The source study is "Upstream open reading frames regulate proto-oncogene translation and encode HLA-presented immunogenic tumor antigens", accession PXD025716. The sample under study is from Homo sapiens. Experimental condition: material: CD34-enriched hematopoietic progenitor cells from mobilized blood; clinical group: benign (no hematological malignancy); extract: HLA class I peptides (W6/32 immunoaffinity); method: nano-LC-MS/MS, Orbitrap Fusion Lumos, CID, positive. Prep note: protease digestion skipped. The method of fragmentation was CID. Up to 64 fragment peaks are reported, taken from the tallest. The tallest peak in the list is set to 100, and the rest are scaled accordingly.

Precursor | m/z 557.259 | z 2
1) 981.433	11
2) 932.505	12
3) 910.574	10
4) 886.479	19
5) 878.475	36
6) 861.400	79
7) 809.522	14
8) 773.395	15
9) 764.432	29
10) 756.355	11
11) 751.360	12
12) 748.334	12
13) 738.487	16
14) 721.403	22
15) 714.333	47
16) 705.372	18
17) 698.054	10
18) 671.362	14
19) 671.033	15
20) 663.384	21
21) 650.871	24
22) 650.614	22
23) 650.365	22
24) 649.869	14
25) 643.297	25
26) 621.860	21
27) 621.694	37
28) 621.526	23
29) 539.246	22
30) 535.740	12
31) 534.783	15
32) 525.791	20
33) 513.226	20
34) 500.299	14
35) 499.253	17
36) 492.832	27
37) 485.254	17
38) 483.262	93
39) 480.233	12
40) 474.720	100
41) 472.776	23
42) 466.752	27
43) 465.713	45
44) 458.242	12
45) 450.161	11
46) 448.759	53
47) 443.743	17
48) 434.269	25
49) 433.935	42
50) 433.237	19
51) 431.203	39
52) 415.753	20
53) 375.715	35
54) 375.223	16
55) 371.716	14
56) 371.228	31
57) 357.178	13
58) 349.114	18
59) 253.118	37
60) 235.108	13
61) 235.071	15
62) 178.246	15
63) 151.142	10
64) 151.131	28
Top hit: GRHEYAFSF
Estimated confidence: 99%
Modified residues: none | Theoretical neutral mass: 1112.5039 Da | Intensity explained: 25% | Backbone bonds with an ion: 5 of 8 | Protein match: Arrestin domain-containing protein 3 (ARRDC3, Q96B67) | Position in protein: 108-116 | Taxon: Homo sapiens | Residues the ladder does not order: G1-E4
Peak annotations:
y2-H2O	235.108
y2	253.118
b7^2	431.203
b8-H2O^2	465.713
b8^2	474.720
b4	480.233
b5	643.297
b6	714.333
b7	861.400